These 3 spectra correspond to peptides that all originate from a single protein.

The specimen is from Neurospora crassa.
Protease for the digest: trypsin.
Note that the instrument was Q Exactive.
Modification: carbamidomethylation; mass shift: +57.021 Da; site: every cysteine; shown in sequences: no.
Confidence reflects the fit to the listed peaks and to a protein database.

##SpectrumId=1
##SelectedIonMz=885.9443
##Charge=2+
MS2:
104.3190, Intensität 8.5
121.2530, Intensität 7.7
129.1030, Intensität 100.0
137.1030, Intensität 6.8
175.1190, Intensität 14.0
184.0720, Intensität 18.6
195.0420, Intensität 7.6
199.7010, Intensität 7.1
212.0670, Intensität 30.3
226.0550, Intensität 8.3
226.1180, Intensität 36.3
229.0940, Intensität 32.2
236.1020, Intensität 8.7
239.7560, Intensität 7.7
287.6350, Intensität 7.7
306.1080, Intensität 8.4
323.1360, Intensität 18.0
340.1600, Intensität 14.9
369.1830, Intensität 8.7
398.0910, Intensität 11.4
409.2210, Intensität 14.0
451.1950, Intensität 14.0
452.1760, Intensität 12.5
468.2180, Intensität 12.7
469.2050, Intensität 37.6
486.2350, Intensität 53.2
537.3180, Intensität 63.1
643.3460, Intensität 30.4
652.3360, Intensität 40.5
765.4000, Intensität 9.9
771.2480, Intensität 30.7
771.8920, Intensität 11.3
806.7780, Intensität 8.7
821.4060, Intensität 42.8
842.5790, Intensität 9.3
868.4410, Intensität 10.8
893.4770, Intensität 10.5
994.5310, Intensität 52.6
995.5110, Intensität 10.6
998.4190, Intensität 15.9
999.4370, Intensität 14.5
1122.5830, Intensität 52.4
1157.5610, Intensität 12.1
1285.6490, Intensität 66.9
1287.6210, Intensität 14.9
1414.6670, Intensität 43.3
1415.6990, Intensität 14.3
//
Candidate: NNKEYQTQIDAYRK
Probability correct: 0.99
What each peak is:
- y1-H2O, 129.1030
- b2-NH3, 212.0670
- b2, 229.0940
- b3-NH3, 340.1600
- b4-H2O, 468.2180
- b4-NH3, 469.2050
- b4, 486.2350
- y4, 537.3180
- y5, 652.3360
- y12++, 771.8920
- y7, 893.4770
- y8, 994.5310
- y9, 1122.5830
- y10, 1285.6490
- b11-H2O, 1287.6210

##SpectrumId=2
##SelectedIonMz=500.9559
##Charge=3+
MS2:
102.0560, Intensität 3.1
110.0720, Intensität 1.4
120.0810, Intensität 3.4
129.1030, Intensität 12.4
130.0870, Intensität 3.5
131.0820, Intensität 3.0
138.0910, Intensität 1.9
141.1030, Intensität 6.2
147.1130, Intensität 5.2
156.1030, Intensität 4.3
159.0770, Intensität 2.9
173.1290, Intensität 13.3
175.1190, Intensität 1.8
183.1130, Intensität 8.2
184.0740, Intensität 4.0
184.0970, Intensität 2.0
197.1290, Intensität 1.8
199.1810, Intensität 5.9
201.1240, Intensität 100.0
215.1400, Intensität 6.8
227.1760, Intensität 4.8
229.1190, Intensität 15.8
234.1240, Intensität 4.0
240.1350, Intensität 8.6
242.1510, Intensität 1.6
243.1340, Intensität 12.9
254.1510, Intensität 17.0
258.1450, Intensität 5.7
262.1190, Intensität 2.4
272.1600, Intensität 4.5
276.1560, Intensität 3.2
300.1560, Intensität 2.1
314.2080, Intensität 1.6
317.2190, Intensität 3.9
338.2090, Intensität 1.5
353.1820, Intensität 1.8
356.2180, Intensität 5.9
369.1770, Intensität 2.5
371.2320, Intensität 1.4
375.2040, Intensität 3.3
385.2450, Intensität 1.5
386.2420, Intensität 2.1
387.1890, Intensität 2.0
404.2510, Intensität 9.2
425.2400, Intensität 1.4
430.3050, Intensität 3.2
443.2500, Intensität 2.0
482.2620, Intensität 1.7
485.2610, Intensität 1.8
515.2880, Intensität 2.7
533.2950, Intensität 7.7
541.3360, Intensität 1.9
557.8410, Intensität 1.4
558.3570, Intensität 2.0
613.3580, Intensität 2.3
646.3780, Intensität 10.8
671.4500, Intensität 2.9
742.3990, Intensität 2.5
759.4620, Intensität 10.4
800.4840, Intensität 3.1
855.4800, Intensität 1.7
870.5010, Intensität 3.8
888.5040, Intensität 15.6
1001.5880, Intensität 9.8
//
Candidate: DLASLLEILEKEK
Probability correct: 0.99
What each peak is:
- E immonium, 102.0560
- y1-H2O, 129.1030
- y1-NH3, 130.0870
- AS-CO internal, 131.0820
- y1, 147.1130
- AS internal, 159.0770
- LL-CO internal, 199.1810
- a2, 201.1240
- LE-CO internal, 215.1400
- LL internal, 227.1760
- b2, 229.1190
- LE internal, 243.1340
- y2-H2O, 258.1450
- a3, 272.1600
- y2, 276.1560
- b3, 300.1560
- SLL internal, 314.2080
- LLE-H2O internal, 338.2090
- LLE internal, 356.2180
- b4-H2O, 369.1770
- y6-H2O++, 371.2320
- LASL internal, 385.2450
- y3-H2O, 386.2420
- b4, 387.1890
- y3, 404.2510
- SLLE internal, 443.2500
- b5-H2O, 482.2620
- EILE internal, 485.2610
- y4-H2O, 515.2880
- y4, 533.2950
- y9++, 557.8410
- b6, 613.3580
- y5, 646.3780
- b7, 742.3990
- y6, 759.4620
- b8, 855.4800
- y7-H2O, 870.5010
- y7, 888.5040
- y8, 1001.5880

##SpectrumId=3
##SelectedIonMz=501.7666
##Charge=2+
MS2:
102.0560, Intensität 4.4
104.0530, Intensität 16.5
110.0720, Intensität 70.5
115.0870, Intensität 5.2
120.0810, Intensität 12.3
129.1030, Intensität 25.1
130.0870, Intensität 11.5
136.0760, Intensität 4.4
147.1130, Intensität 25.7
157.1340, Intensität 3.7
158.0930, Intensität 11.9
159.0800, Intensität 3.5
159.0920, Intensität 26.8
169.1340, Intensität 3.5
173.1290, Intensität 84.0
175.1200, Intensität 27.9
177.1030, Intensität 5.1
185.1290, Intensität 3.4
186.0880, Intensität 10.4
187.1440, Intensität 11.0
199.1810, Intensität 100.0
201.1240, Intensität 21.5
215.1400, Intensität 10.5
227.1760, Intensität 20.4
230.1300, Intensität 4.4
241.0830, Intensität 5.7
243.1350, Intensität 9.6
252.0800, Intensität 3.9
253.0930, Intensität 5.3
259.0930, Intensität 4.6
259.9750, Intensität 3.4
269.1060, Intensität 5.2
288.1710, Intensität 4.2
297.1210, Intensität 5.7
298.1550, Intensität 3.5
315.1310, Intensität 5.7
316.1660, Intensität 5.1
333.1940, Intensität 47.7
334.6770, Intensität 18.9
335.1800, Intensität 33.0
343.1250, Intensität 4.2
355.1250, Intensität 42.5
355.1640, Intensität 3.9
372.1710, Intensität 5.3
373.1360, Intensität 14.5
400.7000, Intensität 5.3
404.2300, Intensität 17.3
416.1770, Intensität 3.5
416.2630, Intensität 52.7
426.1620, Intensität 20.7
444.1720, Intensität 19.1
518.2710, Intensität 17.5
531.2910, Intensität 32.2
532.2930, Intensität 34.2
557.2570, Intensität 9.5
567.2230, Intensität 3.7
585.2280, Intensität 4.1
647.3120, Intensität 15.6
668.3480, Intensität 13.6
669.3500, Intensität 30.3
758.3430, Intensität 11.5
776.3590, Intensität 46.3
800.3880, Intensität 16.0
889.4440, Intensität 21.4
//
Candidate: ILEENAWK
Probability correct: 0.99
What each peak is:
- E immonium, 102.0560
- y1-H2O, 129.1030
- y1-NH3, 130.0870
- y1, 147.1130
- W immonium, 159.0920
- a2, 199.1810
- b2, 227.1760
- ENA-H2O internal, 297.1210
- ENA internal, 315.1310
- y2-NH3, 316.1660
- y2, 333.1940
- EEN-H2O internal, 355.1250
- EEN internal, 373.1360
- y3, 404.2300
- EENA internal, 444.1720
- y4, 518.2710
- y5, 647.3120
- y6-H2O, 758.3430
- y6, 776.3590
- y7, 889.4440

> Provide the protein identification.
Eukaryotic translation initiation factor 3 subunit C (nip-1, Q7SBD4).

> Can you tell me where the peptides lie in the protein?
NNKEYQTQIDAYRK (189-202), DLASLLEILEKEK (331-343), ILEENAWK (459-466).

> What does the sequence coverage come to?
Sequence coverage: 35/872 residues, 4%.